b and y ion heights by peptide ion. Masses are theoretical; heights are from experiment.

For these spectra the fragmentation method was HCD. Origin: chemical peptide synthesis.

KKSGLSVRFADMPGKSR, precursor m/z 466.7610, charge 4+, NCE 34
(129.102, 100) [b_2++]
(175.119, 54) [y_1]
(257.197, 3) [b_2]
(262.151, 9) [y_2]
(272.664, 31) [y_5++]
(338.184, 13) [y_6++]
(447.267, 24) [y_4]
(536.616, 8) [y_15+++]
(544.320, 39) [y_5]
(579.314, 19) [y_16+++]
(595.338, 32) [b_11++]
(632.335, 6) [y_11++]
(660.858, 6) [b_12++]
(675.361, 8) [y_6]
(675.851, 9) [y_12++]
(732.393, 5) [y_13++]
(760.904, 8) [y_14++]
(804.420, 17) [y_15++]

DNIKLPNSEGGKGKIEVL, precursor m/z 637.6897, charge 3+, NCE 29
(132.102, 18) [y_1]
(230.077, 100) [b_2]
(231.170, 28) [y_2]
(341.200, 2) [b_6++]
(343.161, 25) [b_3]
(360.213, 2) [y_3]
(393.758, 2) [y_7++]
(398.222, 5) [b_7++]
(422.269, 3) [y_8++]
(441.738, 4) [b_8++]
(450.779, 15) [y_9++]
(471.256, 8) [b_4]
(506.259, 2) [b_9++]
(558.817, 5) [y_11++]
(584.340, 44) [b_5]
(615.838, 3) [y_12++]
(658.413, 11) [y_6]
(664.364, 83) [y_13++]
(681.393, 2) [b_6]
(720.906, 41) [y_14++]
(776.428, 16) [b_15++]
(784.954, 42) [y_15++]
(786.508, 2) [y_7]
(795.436, 10) [b_7]
(840.949, 20) [b_16++]
(843.530, 3) [y_8]
(882.468, 8) [b_8]
(890.484, 6) [b_17++]
(900.551, 16) [y_9]
(1011.511, 4) [b_9]
(1029.594, 3) [y_10]
(1116.626, 4) [y_11]
(1327.722, 3) [y_13]

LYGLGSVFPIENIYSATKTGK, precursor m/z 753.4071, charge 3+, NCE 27
(147.113, 4) [y_1]
(204.134, 4) [y_2]
(277.155, 35) [b_2]
(305.182, 7) [y_3]
(334.176, 58) [b_3]
(428.232, 4) [y_8++]
(433.277, 2) [y_4]
(447.260, 7) [b_4]
(504.282, 4) [b_5]
(534.325, 4) [y_5]
(605.362, 4) [y_6]
(690.382, 3) [b_7]
(692.394, 15) [y_7]
(711.385, 55) [y_13++]
(784.920, 61) [y_14++]
(834.454, 13) [y_15++]
(837.451, 6) [b_8]
(855.457, 25) [y_8]
(877.970, 16) [y_16++]
(906.481, 86) [y_17++]
(963.023, 13) [y_18++]
(991.533, 100) [y_19++]
(1073.065, 12) [y_20++]
(1082.584, 8) [y_10]
(1211.627, 7) [y_11]
(1421.763, 32) [y_13]
(1568.832, 7) [y_14]